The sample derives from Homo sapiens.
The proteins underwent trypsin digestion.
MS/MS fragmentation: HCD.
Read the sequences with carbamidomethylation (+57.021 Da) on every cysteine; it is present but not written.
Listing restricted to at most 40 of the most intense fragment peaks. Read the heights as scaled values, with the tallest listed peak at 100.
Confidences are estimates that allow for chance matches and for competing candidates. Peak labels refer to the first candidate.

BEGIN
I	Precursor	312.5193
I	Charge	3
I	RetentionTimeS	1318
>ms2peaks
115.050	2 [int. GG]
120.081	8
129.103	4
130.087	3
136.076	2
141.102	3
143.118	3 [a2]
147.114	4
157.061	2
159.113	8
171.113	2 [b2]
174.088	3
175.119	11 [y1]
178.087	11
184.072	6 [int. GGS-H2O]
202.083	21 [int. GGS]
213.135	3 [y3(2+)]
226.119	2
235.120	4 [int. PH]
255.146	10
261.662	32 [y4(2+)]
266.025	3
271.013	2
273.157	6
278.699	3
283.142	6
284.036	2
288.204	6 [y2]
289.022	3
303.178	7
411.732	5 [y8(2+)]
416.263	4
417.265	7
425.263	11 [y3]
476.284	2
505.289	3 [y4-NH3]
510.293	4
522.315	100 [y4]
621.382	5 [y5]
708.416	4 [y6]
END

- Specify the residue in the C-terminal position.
  Arginine, i.e. R.

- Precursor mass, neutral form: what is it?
  934.536 Da = 3 × (m/z − 1.00728).

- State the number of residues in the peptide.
  The peptide is 9 residues long.

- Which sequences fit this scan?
  LGGSVPHLR - 99%

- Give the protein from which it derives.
  Sushi, von Willebrand factor type A, EGF and pentraxin domain-containing protein 1 (SVEP1, Q4LDE5), residues 1634 to 1642.

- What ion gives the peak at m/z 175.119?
  What appears at m/z 175.119 is y1, namely the last residue (R), charge 1+.

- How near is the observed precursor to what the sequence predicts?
  The m/z calculates to 312.5189, so the error is +1.3 ppm.